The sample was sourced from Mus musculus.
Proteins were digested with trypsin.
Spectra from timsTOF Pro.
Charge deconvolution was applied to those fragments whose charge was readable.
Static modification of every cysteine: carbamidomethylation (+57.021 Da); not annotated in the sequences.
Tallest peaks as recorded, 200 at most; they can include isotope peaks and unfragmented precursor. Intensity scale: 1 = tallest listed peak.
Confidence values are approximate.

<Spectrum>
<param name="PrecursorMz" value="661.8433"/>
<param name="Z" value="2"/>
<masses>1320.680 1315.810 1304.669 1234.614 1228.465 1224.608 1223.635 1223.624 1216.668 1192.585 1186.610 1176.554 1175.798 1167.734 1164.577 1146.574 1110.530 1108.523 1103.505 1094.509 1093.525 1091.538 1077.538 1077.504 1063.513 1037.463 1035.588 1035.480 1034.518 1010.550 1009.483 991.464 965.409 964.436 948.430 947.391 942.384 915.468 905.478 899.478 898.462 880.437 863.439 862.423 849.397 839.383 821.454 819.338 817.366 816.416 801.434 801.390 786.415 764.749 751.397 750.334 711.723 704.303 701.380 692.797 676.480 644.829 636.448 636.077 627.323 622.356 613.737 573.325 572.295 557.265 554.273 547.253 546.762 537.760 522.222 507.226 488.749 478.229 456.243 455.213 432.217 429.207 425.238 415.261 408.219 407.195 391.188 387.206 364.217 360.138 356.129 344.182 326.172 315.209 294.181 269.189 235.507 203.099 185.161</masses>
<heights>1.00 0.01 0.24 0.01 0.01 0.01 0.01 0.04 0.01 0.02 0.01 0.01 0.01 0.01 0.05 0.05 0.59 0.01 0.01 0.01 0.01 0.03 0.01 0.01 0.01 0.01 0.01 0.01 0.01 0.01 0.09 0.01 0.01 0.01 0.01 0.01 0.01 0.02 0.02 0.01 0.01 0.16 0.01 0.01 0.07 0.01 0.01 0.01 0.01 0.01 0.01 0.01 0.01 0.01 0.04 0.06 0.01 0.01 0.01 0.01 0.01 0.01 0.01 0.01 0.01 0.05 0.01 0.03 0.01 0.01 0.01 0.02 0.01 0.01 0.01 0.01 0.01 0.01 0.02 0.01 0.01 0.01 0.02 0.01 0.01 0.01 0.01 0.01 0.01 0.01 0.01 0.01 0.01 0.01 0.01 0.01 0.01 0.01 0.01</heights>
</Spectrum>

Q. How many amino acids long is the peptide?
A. Length: 10 residues.

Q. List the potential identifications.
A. VITEEEK[+86.0368]NFK - probable, 85%

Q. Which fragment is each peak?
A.
185.161	a2
294.181	y2
326.172	internal ITE-H2O
344.182	internal ITE
360.138	internal TEE
408.219	y3
425.238	b4-H2O
546.762	y8-H2O 2+
547.253	y8-NH3 2+
572.295	b5
622.356	y4
751.397	y5
862.423	y6-H2O
880.437	y6
915.468	b7
991.464	y7-H2O
1009.483	y7
1110.530	y8
1223.624	y9

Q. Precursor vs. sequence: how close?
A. That is an error of -3.4 ppm, since the calculated m/z is 661.8455.